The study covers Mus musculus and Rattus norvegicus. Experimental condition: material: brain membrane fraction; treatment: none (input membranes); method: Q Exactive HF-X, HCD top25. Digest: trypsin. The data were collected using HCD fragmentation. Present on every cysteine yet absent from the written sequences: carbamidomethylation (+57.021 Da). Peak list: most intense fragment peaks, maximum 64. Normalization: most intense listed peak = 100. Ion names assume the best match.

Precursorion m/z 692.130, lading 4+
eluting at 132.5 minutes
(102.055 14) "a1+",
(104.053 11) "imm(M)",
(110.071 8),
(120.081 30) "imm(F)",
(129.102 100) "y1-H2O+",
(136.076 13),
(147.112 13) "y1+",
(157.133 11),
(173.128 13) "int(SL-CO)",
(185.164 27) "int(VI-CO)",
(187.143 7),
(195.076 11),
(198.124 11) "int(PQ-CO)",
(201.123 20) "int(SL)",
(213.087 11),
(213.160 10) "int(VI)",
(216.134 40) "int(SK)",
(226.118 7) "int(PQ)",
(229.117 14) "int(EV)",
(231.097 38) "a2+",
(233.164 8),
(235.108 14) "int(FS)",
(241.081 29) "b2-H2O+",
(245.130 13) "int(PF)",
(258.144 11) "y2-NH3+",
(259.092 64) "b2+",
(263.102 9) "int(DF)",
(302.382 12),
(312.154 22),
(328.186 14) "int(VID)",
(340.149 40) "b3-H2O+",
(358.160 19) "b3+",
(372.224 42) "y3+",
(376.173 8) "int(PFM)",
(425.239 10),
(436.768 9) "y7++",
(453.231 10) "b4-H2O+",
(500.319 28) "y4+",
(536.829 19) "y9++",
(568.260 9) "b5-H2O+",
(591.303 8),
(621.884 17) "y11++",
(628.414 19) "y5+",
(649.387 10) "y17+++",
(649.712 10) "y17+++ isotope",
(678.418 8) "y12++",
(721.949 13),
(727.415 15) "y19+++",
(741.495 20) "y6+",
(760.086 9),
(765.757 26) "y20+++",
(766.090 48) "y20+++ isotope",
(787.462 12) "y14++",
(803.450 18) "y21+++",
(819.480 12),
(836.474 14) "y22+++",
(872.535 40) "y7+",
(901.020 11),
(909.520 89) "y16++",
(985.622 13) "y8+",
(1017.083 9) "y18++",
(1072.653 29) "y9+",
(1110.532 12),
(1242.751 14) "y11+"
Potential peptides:
1) EEVIDFSKPFMSLGISIMIKKPQK (prob. 0.99)
Theoretical neutral mass: 2764.4907 Da | Share of listed intensity explained: 86% | Cleavages seen: 18 of 23 | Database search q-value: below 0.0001 | Neutral mass: 2764.491 Da